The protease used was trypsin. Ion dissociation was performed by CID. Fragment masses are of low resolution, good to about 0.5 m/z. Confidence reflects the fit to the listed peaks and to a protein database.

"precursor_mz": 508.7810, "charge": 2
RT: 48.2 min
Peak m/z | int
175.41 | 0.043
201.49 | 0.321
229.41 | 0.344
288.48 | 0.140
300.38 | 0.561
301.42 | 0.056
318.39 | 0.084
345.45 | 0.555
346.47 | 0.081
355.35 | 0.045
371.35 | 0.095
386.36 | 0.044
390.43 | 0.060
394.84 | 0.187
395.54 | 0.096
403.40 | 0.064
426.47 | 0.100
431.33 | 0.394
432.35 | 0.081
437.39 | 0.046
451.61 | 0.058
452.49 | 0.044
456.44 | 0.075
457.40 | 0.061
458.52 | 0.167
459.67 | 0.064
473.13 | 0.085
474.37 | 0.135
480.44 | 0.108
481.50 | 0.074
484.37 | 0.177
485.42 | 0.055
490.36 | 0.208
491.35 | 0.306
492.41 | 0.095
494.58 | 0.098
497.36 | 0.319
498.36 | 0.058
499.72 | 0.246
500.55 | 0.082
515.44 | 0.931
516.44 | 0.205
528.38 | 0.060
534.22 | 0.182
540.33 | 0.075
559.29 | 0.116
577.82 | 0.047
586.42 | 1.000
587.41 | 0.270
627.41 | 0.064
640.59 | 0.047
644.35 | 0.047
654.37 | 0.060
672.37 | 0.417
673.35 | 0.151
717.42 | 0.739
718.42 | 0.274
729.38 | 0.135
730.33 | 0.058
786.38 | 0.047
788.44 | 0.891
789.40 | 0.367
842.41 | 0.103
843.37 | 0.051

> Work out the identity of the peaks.
175.41,y1
229.41,b2
288.48,y2
300.38,b3
345.45,y3
394.84,y8(2+)
403.40,a4
431.33,b4
432.35,b4 13C
451.61,y9(2+)
458.52,y4
459.67,y4 13C
484.37,b5-H2O
485.42,b5-H2O 13C
499.72,p-H2O(2+)
515.44,y5
516.44,y5 13C
559.29,b6
586.42,y6
587.41,y6 13C
654.37,b7-H2O
672.37,b7
673.35,b7 13C
717.42,y7
718.42,y7 13C
729.38,b8
730.33,b8 13C
788.44,y8
789.40,y8 13C
842.41,b9
843.37,b9 13C

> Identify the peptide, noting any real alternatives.
DLAMAGIGLR (prob. 0.99)

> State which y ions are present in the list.
y1, y2, y3, y4, y5, y6, y7, y8 and y9.

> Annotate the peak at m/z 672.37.
Ion: b7. m/z: 672.37. Corresponds to the first 7 residues (DLAMAGI), charge 1+.